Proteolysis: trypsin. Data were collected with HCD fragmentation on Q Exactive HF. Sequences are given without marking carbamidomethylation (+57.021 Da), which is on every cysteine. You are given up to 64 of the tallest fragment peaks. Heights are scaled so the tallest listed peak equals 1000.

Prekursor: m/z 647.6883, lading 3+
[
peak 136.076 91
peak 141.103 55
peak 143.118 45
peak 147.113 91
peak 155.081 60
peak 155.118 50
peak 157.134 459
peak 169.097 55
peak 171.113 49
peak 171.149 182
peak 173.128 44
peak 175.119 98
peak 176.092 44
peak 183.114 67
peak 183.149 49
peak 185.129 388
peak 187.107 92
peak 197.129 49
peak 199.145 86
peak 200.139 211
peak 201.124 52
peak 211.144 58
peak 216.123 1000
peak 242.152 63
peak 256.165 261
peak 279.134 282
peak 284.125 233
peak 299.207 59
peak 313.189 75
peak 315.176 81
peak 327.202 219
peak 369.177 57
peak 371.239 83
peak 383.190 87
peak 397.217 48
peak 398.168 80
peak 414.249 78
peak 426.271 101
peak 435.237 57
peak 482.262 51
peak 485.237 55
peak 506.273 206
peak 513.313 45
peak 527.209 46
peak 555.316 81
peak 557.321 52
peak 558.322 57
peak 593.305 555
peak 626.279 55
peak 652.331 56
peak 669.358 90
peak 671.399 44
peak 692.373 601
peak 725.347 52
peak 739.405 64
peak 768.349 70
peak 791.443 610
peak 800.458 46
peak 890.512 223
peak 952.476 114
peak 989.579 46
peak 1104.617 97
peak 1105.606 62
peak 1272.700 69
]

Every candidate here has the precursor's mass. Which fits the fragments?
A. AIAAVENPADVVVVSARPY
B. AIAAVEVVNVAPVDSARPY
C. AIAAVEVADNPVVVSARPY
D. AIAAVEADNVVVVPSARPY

Answer: A

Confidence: high, 99%
Ions assigned: 136.076 imm. Y; 141.103 internal PA-28; 143.118 internal AV-28; 157.134 a2; 169.097 internal PA; 171.113 internal AV; 171.149 internal VV-28; 185.129 b2; 187.107 internal VS; 199.145 internal VV; 242.152 internal AAV; 256.165 b3; 279.134 y2; 284.125 internal PAD; 299.207 a4; 315.176 internal SAR; 327.202 b4; 383.190 internal PADV; 398.168 internal NPAD; 414.249 internal VSAR; 426.271 b5; 435.237 y3; 482.262 internal PADVV; 506.273 y4; 555.316 b6; 593.305 y5; 652.331 b7-17; 669.358 b7; 692.373 y6; 791.443 y7; 890.512 y8; 952.476 b10; 989.579 y9; 1104.617 y10; 1272.700 y12